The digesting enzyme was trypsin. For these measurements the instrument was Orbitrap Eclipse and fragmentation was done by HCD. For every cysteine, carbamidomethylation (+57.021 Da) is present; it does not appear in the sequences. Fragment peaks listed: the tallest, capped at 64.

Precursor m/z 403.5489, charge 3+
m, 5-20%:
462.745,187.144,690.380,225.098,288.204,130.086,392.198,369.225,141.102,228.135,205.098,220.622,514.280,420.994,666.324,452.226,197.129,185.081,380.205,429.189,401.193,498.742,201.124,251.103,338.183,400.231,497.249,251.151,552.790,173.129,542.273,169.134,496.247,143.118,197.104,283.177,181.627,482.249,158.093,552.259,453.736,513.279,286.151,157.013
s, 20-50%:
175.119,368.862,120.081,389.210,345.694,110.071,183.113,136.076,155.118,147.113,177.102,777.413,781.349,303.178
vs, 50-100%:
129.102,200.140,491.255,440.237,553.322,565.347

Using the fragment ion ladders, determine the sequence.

In neutral form, the 3+ precursor at m/z 403.5489 has a mass of 1207.625 Da.

y-ion series, C-terminus onward, starting at 19.018 (water plus a proton):
y1 175.119: +156.101 = R
y2 303.178: +128.059 = Q
y3 440.237: +137.059 = H
y4 553.322: +113.085 = L/I
y5 690.380: +137.058 = H
y6 777.413: +87.033 = S
Going from the last y ion to the whole peptide (MH+): 431.22 = an open gap

These steps get as far as [431.22]SHLHQR, leaving the gaps open. L = Leu or Ile.

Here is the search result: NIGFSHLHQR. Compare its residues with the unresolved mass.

- NIGF: calculated 431.217, observed 431.22
The whole peptide comes to 1207.621 Da, against 1207.625 measured.

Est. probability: 0.99
Ions assigned:
175.119  y1 +R
303.178  y2 +Q
440.237  y3 +H
220.622  y3 2+
553.322  y4 +L
690.380  y5 +H
345.694  y5 2+
777.413  y6 +S
389.210  y6 2+
462.745  y7 2+ +F
491.255  y8 2+ +G
228.135  b2 +NI
453.736  b8 2+
158.093  y1-NH3
286.151  y2-NH3
380.205  y6-H2O 2+
482.249  y8-H2O 2+
200.140  a2
177.102  int GF-CO
197.104  int SH-CO
205.098  int GF
225.098  int SH
251.151  int HL
338.183  int SHL
429.189  int GFSH
110.071  imm H
120.081  imm F